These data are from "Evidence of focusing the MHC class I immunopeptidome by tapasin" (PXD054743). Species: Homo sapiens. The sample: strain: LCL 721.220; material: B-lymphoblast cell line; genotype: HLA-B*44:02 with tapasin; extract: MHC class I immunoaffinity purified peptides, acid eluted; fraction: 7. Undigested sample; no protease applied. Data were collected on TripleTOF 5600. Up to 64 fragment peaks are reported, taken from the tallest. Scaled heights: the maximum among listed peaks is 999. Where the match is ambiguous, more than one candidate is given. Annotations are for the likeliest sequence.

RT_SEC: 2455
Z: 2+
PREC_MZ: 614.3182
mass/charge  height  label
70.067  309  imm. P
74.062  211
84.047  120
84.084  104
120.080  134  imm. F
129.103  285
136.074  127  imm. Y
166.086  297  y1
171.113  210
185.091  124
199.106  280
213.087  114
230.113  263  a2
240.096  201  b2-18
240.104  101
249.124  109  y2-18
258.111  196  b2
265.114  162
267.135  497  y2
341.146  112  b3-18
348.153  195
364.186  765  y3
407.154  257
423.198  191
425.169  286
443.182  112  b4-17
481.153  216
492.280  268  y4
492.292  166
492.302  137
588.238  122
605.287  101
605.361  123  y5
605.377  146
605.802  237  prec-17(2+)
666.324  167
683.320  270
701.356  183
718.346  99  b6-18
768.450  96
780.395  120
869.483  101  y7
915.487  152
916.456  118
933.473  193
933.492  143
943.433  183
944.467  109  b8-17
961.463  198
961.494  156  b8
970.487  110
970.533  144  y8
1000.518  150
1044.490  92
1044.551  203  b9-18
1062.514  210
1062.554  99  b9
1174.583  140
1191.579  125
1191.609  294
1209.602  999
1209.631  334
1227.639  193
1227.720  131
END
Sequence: QETTYLKPTF
Chance of being right: 0.99
Elemental formula: C57H86N12O18; Calculated mass: 1226.6183 Da; Mass error: +2.9 ppm; Share of listed intensity explained: 36%; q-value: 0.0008; Protein's organism: Homo sapiens; Order taken from the database: Q1-E2, T4-Y5